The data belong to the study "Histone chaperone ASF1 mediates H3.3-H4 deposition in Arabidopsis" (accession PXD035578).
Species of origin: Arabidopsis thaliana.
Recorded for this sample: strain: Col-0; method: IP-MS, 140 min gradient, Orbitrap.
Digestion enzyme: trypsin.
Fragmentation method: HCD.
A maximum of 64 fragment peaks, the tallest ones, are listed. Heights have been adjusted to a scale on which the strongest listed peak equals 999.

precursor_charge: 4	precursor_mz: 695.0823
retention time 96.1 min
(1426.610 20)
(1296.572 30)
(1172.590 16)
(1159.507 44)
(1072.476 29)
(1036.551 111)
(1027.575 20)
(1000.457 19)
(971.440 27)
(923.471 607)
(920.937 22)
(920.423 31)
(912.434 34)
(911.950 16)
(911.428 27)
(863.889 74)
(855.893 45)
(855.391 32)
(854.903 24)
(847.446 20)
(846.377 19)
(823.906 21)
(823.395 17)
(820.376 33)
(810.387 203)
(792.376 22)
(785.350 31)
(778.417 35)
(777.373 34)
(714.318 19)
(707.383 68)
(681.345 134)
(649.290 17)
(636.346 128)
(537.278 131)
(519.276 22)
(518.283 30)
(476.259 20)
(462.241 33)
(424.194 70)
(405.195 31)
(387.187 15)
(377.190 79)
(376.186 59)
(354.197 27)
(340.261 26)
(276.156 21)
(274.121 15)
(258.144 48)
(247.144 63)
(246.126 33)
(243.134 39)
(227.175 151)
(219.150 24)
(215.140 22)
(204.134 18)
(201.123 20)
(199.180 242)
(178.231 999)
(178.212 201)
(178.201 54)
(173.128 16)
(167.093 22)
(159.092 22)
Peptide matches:
  (+57.02)-HSAALVAAC(+57.02)ISTIEHSTWNESNHGK, 50%
  H(+57.02)SAALVAAC(+57.02)ISTIEHSTWNESNHGK, 20%
Identified fragments, assuming the first:
204.134	y2
785.350	y7
971.440	y8
1072.476	y9
1159.507	y10
1296.572	y11
820.376	y14^2
863.889	y15^2
920.423	y16^2
1000.457	y17^2
424.194	b4
537.278	b5
636.346	b6
707.383	b7
354.197	b7^2
778.417	b8
854.903	y15-18^2
855.391	y15-17^2
911.428	y16-18^2
519.276	b5-18
167.093	a1
159.092	immonium W
855.893	y15-17^2 isotope